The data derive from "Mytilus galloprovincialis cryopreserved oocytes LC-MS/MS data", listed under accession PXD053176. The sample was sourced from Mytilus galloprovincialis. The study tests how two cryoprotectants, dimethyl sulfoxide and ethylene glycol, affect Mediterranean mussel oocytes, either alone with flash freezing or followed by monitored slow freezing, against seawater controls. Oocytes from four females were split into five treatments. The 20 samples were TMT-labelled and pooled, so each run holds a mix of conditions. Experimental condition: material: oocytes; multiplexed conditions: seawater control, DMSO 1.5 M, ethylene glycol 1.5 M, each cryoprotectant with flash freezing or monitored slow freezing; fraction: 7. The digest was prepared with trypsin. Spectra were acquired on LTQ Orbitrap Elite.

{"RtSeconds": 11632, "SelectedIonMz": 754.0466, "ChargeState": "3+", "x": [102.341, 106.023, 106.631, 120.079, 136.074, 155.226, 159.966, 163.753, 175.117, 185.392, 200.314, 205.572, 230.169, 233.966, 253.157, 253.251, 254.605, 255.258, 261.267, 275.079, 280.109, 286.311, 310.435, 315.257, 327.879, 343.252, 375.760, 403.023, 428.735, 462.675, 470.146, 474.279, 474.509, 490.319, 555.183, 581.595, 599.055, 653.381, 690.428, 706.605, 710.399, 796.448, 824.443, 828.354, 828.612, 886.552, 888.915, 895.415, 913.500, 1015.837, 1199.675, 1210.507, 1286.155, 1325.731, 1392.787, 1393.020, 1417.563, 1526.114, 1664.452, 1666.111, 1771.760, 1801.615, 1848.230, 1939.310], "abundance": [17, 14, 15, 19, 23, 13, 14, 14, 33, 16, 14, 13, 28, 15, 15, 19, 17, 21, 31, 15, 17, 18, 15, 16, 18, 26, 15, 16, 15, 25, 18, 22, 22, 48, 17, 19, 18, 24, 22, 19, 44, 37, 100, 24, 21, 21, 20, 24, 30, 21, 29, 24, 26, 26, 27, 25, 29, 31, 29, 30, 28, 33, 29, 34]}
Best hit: (tmt)-IFYGNLLGEENC(cam)FLWR
Match probability: 99%
Other possibilities: none
Modified residues: a TMT 6/10/11-plex tag on the N-terminus and carbamidomethylation on C12
Mass error: -7.5 ppm
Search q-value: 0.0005
Protein match: Solute carrier family 25 (Mitochondrial phosphate transporter), member 3 (MGAL_10B006256, A0A8B6FIW7)
Protein positions: 172-187
Protein's organism: Mytilus galloprovincialis
Precursor neutral mass: 2259.118 Da
Order taken from the database: L6-E10, N11-F13, L14-W15
Annotated peaks: 120.079: imm F | 136.074: imm Y | 175.117: y1 | 230.169: cleaved tag | 315.257: a1 | 343.252: b1 | 474.279: y3 | 490.319: b2 | 653.381: b3 | 710.399: b4 | 796.448: a5 | 824.443: b5 | 895.415: y6